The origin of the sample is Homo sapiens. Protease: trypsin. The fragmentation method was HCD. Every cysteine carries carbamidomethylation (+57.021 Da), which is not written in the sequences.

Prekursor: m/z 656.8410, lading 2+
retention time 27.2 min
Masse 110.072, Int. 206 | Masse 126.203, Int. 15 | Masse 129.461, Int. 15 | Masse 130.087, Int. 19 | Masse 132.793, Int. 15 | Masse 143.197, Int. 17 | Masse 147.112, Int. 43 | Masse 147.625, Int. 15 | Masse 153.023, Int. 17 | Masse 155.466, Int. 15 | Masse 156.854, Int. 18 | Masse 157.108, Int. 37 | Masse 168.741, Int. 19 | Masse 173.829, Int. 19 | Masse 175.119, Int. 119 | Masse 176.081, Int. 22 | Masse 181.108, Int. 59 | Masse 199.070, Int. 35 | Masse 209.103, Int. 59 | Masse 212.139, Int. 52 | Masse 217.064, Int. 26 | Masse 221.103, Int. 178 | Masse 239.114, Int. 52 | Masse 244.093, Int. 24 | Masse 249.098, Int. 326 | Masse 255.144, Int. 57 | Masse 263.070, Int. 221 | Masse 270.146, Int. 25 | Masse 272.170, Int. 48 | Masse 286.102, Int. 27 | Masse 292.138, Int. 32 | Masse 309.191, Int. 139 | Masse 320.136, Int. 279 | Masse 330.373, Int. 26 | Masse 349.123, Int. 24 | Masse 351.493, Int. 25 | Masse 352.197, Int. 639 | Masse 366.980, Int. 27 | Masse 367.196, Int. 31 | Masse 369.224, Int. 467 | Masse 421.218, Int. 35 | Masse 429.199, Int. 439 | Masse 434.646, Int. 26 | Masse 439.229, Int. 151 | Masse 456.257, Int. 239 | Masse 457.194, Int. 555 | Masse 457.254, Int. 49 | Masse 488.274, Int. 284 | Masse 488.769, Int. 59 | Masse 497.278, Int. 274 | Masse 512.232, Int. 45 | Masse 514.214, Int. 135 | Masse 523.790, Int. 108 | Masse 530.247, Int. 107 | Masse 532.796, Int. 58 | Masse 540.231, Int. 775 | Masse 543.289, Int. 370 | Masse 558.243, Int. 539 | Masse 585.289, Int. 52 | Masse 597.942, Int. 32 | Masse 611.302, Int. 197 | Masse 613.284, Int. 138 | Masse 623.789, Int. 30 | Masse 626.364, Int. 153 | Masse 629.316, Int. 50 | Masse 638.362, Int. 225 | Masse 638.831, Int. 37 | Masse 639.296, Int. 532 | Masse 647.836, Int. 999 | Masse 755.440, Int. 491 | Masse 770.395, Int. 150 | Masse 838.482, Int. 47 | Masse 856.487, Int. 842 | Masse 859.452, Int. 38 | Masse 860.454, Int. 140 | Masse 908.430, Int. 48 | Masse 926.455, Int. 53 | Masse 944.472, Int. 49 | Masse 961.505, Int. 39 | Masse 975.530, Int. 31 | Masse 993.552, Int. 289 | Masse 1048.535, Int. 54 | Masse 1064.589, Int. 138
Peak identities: y1 +R 175.119 | y2 +P 272.170 | y3 +P 369.224 | y4 +S 456.257 | y5 +S 543.289 | y7 +VL 755.440 | y8 +T 856.487 | y9 +H 993.552 | y9 2+ 497.278 | y10 +A 1064.589 | y10 2+ 532.796 | b2 +[-17.0265]-QH 249.098 | b3 +A 320.136 | b4 +H 457.194 | b5 +T 558.243 | b7 +VL 770.395 | y1-H2O 157.108 | y2-NH3 255.144 | y3-NH3 352.197 | y4-NH3 439.229 | y6-H2O 638.362 | y8-H2O 838.482 | y9-H2O 975.530 | y9-H2O 2+ 488.274 | y9-NH3 2+ 488.769 | y10-H2O 2+ 523.790 | b5-H2O 540.231 | b6-H2O 639.296 | b9-H2O 926.455 | a2 221.103 | a3 292.138 | a4 429.199 | a5 530.247 | precursor-H2O 2+ 647.836 | internal-HA-CO 181.108 | internal-HA 209.103 | internal-HT 239.114 | imm(H) 110.072
Candidate: [-17.0265]-QHAHTVLSSPPR (prob. 0.99)
PTMs: cyclisation to pyroglutamate on the N-terminus | Elemental formula: C57H89N19O17 | Organism: Homo sapiens | Residues the ladder does not order: Q1-H2, V6-L7